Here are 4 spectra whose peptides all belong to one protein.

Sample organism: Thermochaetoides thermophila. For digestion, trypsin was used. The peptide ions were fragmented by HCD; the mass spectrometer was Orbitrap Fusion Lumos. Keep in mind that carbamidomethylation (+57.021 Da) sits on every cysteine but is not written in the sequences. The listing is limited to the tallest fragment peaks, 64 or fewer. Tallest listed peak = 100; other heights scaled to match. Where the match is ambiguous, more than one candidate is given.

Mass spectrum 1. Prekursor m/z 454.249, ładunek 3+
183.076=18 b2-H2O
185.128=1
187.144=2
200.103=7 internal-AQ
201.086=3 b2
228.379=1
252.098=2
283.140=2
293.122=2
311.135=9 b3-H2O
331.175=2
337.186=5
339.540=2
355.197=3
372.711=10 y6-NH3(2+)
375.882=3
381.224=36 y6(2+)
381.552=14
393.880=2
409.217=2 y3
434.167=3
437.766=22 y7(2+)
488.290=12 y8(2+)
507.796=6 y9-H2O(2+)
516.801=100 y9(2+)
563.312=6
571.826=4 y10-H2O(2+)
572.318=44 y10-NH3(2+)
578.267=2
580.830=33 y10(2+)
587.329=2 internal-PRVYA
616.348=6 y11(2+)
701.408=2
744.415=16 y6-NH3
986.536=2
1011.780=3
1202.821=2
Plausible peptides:
  EAQGTIPRVYAR (0.99)

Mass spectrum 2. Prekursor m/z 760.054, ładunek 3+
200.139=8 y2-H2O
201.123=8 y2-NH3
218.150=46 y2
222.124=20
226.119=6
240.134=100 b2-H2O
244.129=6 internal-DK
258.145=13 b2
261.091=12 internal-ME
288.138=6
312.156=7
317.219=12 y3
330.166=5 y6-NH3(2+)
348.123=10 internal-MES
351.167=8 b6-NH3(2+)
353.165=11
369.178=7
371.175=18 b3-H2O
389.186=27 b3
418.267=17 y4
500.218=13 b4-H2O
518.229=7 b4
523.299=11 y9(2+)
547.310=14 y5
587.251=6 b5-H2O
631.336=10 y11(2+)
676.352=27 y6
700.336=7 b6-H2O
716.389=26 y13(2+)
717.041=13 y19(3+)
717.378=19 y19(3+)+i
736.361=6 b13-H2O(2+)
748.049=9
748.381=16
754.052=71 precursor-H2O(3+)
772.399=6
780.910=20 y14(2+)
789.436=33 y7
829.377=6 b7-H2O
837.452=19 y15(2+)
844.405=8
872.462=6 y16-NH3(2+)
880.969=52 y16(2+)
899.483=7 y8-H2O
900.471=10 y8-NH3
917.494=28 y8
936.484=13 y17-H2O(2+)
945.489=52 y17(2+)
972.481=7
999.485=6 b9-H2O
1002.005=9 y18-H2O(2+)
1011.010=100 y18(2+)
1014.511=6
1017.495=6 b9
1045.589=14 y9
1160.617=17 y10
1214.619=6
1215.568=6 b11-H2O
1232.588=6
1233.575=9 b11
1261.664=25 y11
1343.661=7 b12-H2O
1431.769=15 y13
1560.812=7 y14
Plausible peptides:
  EKMESLEGLTDKQIEETVAK (0.99)

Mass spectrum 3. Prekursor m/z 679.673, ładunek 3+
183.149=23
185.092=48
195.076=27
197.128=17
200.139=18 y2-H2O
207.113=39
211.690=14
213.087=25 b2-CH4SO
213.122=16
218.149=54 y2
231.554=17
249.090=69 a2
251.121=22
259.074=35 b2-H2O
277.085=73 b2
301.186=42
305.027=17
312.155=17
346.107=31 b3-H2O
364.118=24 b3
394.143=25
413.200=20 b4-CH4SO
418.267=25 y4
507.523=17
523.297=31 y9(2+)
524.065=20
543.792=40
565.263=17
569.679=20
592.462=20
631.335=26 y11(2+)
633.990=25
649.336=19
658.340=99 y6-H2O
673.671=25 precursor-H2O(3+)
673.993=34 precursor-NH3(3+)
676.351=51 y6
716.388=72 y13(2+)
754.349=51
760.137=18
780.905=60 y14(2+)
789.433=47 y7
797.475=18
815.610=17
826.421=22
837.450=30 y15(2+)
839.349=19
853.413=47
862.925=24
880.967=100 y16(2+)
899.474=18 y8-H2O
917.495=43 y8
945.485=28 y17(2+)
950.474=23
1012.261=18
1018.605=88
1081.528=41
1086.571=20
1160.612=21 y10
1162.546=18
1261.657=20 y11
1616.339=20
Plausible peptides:
  M[+15.9949]ESLEGLTDKQIEETVAK (0.99)

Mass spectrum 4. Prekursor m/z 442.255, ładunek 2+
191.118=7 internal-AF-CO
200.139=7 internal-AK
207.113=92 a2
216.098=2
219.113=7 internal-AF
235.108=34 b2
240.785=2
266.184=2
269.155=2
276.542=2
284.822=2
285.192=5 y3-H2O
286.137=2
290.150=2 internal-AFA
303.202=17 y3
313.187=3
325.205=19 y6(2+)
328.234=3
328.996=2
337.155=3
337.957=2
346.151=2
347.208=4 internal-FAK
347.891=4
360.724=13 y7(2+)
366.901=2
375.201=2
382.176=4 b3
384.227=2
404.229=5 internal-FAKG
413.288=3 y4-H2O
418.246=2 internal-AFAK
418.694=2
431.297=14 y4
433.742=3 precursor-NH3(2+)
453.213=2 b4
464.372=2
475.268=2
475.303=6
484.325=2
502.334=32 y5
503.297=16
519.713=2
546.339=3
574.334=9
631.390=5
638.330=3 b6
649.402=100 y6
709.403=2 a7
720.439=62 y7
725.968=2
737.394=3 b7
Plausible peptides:
  YAFAKGVK (0.99)

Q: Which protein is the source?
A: NADH dehydrogenase-like protein (CTHT_0014320, G0S1P3, Chaetomium thermophilum).

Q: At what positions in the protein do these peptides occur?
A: YAFAKGVK (5-12), EAQGTIPRVYAR (52-63), EKMESLEGLTDKQIEETVAK (70-89), MESLEGLTDKQIEETVAK (72-89).

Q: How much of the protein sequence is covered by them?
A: 40 of 96 amino acid residues (42%).